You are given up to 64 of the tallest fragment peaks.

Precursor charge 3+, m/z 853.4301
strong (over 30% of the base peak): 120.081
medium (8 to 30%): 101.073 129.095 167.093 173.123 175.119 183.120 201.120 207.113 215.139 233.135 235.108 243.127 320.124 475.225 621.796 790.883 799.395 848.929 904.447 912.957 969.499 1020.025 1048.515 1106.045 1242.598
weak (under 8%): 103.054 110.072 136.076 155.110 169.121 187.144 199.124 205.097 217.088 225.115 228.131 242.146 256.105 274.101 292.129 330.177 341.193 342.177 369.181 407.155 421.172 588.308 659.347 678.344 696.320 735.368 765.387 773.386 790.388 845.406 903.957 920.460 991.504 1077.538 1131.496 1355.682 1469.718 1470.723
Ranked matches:
#1 LSFGDTLQVQNIH(cam)GAFNALGGADR, 0.90
Modifications: carbamidomethylation on H13; Mass error: +0.4 ppm; Matched intensity: 75%; Protein: Endoplasmic reticulum-Golgi intermediate compartment protein 1 (ERGIC1, Q969X5); Protein positions: 153-176; Protein's organism: Homo sapiens; Measured neutral mass: 2557.268 Da; Order not shown by the fragments: L1-S2, G20-D23
Peak labels:
- 120.081: Imm-F
- 1048.515: y11
- 175.119: y1
- 207.113: int. SF-CO
- 1242.598: y12
- 201.120: b2
- 848.929: y16²⁺
- 904.447: y17-NH3²⁺
- 621.796: y12²⁺
- 1106.045: y21²⁺
- 790.883: y15-NH3²⁺
- 912.957: y17²⁺
- 215.139: int. TL
- 475.225: y5
- 320.124: int. FGD
- 969.499: y18²⁺
- 799.395: y15²⁺
- 1020.025: y19²⁺
- 235.108: int. SF
- 991.504: y10
- 735.368: y14²⁺
- 845.406: b8-NH3
- 920.460: y9
- 588.308: y6
- 773.386: y8
- 274.101: int. GDT
- 330.177: y7²⁺
- 187.144: int. TL-CO
- 205.097: int. FG
- 903.957: y17-H2O²⁺
- 407.155: int. SFGD
- 1077.538: y20²⁺
- 790.388: y15-H2O²⁺
- 292.129: int. SFG
- 678.344: y13²⁺
- 659.347: y7
- 110.072: Imm-H
- 1470.723: y14 13C
- 421.172: int. FGDT
- 1469.718: y14
- 342.177: int. VQN
- 1355.682: y13

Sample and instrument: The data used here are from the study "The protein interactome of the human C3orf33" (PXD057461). This one is from Homo sapiens. RIPA/IP buffer lysis, anti-Flag M2 magnetic bead pull-down, 3xFlag peptide elution, reduction, alkylation, trypsin digestion, C18 desalting; LC-MS/MS on Q Exactive. Sample conditions: strain: U2OS; material: cells; genotype: stable expression of 3xFlag-tagged C3orf33; treatment: anti-Flag affinity purification; medium: DMEM high glucose with 10% FBS; extract: anti-Flag bead eluate (3xFlag peptide competition). Protein digestion was performed with trypsin. Instrument = Q Exactive.